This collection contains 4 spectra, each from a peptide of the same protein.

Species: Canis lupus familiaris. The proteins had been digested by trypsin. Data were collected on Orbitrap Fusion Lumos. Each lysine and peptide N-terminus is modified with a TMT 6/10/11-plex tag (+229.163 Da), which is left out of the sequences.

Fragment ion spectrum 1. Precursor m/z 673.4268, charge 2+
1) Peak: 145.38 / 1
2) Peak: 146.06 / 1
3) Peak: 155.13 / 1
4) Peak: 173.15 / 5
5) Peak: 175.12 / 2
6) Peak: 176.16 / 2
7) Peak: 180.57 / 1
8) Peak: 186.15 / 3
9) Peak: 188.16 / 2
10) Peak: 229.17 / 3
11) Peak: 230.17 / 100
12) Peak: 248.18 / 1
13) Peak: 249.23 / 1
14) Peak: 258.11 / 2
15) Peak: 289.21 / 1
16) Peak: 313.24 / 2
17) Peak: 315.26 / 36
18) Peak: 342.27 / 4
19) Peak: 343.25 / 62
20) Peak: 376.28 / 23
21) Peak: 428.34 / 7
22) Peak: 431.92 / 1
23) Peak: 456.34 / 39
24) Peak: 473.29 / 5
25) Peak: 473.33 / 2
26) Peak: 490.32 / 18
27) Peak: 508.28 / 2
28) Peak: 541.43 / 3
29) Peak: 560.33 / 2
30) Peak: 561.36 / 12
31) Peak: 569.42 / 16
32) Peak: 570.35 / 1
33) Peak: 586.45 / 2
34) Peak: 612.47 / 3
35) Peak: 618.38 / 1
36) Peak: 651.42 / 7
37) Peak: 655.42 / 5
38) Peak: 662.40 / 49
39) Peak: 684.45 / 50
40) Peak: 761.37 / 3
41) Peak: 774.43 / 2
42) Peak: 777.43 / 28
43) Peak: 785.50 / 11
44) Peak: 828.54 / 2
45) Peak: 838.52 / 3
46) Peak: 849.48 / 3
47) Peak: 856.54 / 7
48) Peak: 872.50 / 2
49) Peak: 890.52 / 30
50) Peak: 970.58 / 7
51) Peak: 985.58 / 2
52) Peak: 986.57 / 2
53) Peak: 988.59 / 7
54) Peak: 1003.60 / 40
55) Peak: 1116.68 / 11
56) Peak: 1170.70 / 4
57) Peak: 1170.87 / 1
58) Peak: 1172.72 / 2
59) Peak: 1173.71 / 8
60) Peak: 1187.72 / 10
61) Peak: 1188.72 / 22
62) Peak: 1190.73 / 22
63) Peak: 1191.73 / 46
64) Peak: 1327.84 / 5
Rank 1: ILLDTANK - 99%
Peak identities: [(376.28, "y1+"), (490.32, "y2+"), (561.36, "y3+"), (662.40, "y4+"), (777.43, "y5+"), (890.52, "y6+"), (1003.60, "y7+"), (343.25, "b1+"), (456.34, "b2+"), (569.42, "b3+"), (684.45, "b4+"), (785.50, "b5+"), (856.54, "b6+"), (970.58, "b7+"), (473.29, "y2-NH3+"), (872.50, "y6-H2O+"), (985.58, "y7-H2O+"), (986.57, "y7-NH3+"), (838.52, "b6-H2O+"), (315.26, "a1+"), (428.34, "a2+"), (541.43, "a3+"), (828.54, "a6+"), (230.17, "intact tag")]

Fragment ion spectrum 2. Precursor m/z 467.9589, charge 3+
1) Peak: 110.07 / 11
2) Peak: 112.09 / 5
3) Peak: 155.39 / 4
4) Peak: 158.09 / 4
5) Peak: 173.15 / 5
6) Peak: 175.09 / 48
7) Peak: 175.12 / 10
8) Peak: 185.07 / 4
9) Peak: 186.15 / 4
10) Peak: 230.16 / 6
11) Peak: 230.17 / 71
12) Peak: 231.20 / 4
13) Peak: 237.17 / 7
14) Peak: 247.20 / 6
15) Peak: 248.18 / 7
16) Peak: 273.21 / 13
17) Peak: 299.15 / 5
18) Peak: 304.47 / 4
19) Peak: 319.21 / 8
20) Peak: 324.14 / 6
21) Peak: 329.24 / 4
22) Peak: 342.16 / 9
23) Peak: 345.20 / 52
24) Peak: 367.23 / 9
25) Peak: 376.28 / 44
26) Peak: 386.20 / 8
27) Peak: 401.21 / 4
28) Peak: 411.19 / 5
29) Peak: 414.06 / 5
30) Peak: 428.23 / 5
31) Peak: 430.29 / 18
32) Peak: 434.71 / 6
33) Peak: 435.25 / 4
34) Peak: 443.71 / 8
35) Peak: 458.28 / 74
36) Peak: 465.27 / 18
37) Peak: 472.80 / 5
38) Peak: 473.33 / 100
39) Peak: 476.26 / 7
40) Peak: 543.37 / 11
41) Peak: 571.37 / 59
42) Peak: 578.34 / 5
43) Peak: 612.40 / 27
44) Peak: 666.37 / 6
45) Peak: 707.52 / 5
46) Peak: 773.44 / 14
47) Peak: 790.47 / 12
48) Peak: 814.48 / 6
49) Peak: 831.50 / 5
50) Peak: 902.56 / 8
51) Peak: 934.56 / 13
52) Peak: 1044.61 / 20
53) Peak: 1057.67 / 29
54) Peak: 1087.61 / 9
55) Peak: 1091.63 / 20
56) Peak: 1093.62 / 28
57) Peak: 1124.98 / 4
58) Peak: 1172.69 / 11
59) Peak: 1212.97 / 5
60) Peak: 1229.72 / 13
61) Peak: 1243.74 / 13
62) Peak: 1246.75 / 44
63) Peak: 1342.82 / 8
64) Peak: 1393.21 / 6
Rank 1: DILW[Oxidation]RPK - 90%
Peak identities: [(376.28, "y1+"), (473.33, "y2+"), (237.17, "y2++"), (831.50, "y4+"), (472.80, "y5++"), (1057.67, "y6+"), (345.20, "b1+"), (458.28, "b2+"), (571.37, "b3+"), (773.44, "b4+"), (465.27, "b5++"), (612.40, "y3-NH3+"), (814.48, "y4-NH3+"), (430.29, "a2+"), (543.37, "a3+"), (112.09, "immonium R-NH3"), (230.17, "intact tag")]

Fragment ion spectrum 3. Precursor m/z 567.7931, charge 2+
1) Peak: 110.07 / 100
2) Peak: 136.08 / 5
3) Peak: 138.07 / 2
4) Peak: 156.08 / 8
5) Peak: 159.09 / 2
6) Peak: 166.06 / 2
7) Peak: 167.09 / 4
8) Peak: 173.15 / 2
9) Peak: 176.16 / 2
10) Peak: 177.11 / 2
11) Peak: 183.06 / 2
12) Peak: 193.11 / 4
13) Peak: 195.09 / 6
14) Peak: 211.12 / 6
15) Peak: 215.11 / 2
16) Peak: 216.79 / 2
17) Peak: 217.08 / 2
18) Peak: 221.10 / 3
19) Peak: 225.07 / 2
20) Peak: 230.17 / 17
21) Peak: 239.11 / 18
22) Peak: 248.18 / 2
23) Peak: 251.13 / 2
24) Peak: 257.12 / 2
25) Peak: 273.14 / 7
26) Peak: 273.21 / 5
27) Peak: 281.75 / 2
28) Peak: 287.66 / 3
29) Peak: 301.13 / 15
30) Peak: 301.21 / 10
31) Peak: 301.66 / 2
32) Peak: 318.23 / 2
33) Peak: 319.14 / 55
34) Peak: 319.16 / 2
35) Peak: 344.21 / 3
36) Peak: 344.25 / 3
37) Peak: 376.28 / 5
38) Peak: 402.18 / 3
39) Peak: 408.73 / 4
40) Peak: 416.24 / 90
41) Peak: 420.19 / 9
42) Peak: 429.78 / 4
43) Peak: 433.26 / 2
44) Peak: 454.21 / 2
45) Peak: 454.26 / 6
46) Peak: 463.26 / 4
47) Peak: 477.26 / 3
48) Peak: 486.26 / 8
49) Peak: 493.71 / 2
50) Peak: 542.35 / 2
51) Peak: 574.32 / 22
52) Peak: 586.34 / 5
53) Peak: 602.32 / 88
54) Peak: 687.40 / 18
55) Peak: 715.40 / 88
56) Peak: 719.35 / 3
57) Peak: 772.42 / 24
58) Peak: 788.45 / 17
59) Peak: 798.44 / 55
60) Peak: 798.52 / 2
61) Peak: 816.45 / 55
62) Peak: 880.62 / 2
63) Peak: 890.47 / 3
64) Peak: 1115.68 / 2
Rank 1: ADWLTHY - 98%
Peak identities: [(319.14, "y2+"), (420.19, "y3+"), (719.35, "y5+"), (301.21, "b1+"), (416.24, "b2+"), (602.32, "b3+"), (715.40, "b4+"), (816.45, "b5+"), (477.26, "b6++"), (301.13, "y2-H2O+"), (402.18, "y3-H2O+"), (798.44, "b5-H2O+"), (273.21, "a1+"), (574.32, "a3+"), (687.40, "a4+"), (788.45, "a5+"), (211.12, "internal-TH-CO"), (221.10, "internal-TH-H2O"), (239.11, "internal-TH"), (110.07, "immonium H"), (136.08, "immonium Y"), (159.09, "immonium W"), (230.17, "intact tag")]

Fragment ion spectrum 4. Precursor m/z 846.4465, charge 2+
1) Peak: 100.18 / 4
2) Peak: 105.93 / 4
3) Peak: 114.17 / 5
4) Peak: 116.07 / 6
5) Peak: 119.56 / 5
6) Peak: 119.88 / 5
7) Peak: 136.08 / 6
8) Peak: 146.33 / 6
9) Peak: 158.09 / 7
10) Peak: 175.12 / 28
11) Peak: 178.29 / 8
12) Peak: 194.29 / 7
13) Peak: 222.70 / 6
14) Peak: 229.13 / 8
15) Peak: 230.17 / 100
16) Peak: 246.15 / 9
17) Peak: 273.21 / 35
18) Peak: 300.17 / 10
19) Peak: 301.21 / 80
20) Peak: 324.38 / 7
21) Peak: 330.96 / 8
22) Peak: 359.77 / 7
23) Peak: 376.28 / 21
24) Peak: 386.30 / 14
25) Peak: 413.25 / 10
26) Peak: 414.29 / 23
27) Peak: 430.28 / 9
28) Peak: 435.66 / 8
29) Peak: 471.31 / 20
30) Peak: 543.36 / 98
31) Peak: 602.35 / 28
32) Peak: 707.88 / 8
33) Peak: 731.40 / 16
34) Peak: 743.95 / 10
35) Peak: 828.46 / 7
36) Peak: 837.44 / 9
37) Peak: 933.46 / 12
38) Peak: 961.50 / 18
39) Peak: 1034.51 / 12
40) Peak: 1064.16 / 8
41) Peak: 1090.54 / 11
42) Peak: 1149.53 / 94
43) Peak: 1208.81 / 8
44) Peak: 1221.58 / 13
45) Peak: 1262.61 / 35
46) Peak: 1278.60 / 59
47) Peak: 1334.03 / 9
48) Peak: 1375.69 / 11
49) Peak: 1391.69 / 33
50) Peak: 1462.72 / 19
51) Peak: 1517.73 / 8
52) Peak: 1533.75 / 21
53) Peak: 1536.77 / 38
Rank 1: AIGMEDSTDLLAAR - 99%
Peak identities: [(175.12, "y1+"), (246.15, "y2+"), (430.28, "y4+"), (543.36, "y5+"), (961.50, "y9+"), (1090.54, "y10+"), (1221.58, "y11+"), (1278.60, "y12+"), (1391.69, "y13+"), (301.21, "b1+"), (414.29, "b2+"), (471.31, "b3+"), (602.35, "b4+"), (731.40, "b5+"), (933.46, "b7+"), (1034.51, "b8+"), (1149.53, "b9+"), (1262.61, "b10+"), (1375.69, "b11+"), (158.09, "y1-NH3+"), (229.13, "y2-NH3+"), (300.17, "y3-NH3+"), (413.25, "y4-NH3+"), (828.46, "y8-H2O+"), (273.21, "a1+"), (386.30, "a2+"), (837.44, "prec-H2O++"), (230.17, "intact tag")]

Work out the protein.
Asparagine synthetase [glutamine-hydrolyzing] (ASNS, A0A8P0PR34).

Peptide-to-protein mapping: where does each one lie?
ILLDTANK (125-132), AIGMEDSTDLLAAR (288-301), DILWRPK (462-468), ADWLTHY (531-537).

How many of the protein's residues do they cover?
Sequence coverage is 6% (36 of 562 residues).